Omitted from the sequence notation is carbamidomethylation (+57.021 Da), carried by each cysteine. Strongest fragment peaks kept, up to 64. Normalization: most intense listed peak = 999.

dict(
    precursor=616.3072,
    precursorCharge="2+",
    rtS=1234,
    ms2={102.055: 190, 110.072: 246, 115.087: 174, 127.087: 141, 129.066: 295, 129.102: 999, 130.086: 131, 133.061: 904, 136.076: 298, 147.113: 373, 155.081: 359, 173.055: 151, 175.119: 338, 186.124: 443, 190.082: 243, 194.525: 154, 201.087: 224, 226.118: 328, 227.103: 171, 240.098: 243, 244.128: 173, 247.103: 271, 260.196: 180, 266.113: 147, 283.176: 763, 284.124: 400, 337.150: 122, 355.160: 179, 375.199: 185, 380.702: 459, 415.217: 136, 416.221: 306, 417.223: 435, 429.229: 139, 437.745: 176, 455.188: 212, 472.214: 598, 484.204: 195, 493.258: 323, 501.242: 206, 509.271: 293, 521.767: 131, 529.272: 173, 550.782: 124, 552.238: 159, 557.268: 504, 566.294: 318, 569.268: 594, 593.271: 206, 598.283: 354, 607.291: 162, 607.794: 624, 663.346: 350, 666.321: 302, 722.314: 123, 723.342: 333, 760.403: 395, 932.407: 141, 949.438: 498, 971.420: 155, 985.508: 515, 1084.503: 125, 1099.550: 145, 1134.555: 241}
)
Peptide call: PGKPEGPPPQGGN
Posterior probability: 99%
Modified residues: none
Chemical formula: C53H82N16O18
Observed mass: 1230.600 Da
Order not shown by the fragments: P4-E5
Assignments: 102.055: imm E; 127.087: a2; 133.061: y1; 155.081: b2; 173.055: y2-17; 186.124: internal-GK; 190.082: y2; 226.118: internal-PQ; 227.103: internal-PE; 247.103: y3; 266.113: internal-PEG-18; 283.176: b3; 284.124: internal-PEG; 380.702: b8^2+; 429.229: b9^2+; 455.188: y5-17; 472.214: y5; 493.258: b10^2+; 509.271: b5; 521.767: b11^2+; 552.238: y6-17; 566.294: b6; 569.268: y6; 607.794: precursor-17^2+; 663.346: b7; 666.321: y7; 723.342: y8; 760.403: b8; 932.407: y10-17; 949.438: y10; 985.508: b10; 1099.550: b12; 1134.555: y12

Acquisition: The sample derives from Homo sapiens. Ion dissociation was performed by HCD.